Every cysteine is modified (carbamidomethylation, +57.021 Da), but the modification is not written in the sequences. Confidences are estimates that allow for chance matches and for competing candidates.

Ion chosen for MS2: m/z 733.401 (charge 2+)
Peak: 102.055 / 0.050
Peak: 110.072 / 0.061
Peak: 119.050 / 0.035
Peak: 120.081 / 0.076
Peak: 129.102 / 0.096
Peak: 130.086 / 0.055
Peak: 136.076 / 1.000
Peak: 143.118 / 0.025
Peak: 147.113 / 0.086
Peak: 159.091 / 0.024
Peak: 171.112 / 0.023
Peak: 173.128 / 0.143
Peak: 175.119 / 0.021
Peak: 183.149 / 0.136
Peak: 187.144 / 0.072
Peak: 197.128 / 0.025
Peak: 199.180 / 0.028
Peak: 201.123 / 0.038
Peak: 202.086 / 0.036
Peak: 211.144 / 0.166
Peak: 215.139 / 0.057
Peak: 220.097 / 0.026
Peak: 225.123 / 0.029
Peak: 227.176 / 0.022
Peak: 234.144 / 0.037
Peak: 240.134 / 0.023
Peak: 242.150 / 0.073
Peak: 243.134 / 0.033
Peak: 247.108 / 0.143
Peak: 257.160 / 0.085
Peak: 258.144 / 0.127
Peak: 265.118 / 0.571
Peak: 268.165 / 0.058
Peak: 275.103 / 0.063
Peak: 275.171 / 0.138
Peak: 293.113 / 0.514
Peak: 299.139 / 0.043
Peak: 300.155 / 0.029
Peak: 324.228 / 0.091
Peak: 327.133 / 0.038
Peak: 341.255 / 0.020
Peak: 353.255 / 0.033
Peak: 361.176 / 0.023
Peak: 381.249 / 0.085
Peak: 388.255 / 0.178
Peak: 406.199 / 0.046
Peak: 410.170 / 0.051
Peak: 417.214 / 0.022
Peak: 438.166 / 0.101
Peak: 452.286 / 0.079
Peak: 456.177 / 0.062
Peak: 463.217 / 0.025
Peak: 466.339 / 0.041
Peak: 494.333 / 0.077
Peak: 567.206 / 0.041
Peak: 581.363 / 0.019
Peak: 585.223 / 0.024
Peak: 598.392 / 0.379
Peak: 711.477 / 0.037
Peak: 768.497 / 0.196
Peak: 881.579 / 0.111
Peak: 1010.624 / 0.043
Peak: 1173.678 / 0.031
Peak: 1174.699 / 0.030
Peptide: EYYELGLPIIQK
Match confidence: high, 99%
Not ruled out: none
Mods: none
Theoretical neutral mass: 1464.7864 Da
Intensity explained: 83%
Bond coverage: 9 of 11
Protein's organism: Glycine max
Assignments: 102.06 = a1, 129.10 = y1-H2O, 130.09 = y1-NH3, 136.08 = immonium Y, 143.12 = internal LG-CO, 147.11 = y1, 171.11 = internal LG, 183.15 = internal LP-CO, 199.18 = internal II-CO, 211.14 = internal LP, 215.14 = internal EL-CO, 225.12 = internal EL-H2O, 227.18 = internal II, 242.15 = internal IQ, 243.13 = internal EL, 257.16 = y2-H2O, 258.14 = y2-NH3, 265.12 = a2, 268.17 = internal GLP, 275.10 = b2-H2O, 275.17 = y2, 293.11 = b2, 299.14 = internal YY-CO, 300.16 = internal ELG, 324.23 = internal LPI, 327.13 = internal YY, 381.25 = internal LGLP, 388.26 = y3, 406.20 = internal YEL, 438.17 = b3-H2O, 452.29 = internal PIIQ, 456.18 = b3, 463.22 = internal YELG, 567.21 = b4-H2O, 581.36 = y5-NH3, 585.22 = b4, 598.39 = y5, 711.48 = y6, 768.50 = y7, 881.58 = y8, 1010.62 = y9, 1173.68 = y10

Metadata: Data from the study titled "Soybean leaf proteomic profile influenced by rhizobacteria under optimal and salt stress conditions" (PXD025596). Species sampled: Glycine max. Sample details: material: leaf; setting: growth chamber, vermiculite; time: 28 days after planting. Peptides were produced with trypsin as the protease. Spectra were acquired on Q Exactive HF.